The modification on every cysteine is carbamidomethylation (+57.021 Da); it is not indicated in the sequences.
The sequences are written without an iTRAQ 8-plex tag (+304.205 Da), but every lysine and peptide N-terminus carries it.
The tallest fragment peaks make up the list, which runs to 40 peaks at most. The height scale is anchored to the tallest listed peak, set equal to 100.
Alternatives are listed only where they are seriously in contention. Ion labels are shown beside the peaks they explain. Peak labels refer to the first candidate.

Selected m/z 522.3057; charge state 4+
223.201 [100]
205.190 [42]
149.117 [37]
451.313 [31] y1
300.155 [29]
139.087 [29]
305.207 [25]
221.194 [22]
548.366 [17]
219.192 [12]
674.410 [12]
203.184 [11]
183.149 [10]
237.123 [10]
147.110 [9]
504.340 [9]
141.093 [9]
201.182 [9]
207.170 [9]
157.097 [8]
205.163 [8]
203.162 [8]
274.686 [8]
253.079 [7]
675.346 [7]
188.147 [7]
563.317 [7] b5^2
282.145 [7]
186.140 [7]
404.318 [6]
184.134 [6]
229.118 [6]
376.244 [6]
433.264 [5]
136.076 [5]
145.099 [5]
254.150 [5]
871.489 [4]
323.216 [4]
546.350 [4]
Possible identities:
1. SKDGEPWNLK 60%
Neutral mass: 2085.194 Da

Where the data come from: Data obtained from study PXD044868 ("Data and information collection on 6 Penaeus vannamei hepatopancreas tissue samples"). This sample is of Penaeus vannamei origin. Experimental condition: material: hepatopancreas; treatment: white spot syndrome virus infection; time: 12 h post infection. Digest: trypsin. Data were collected on Q Exactive HF.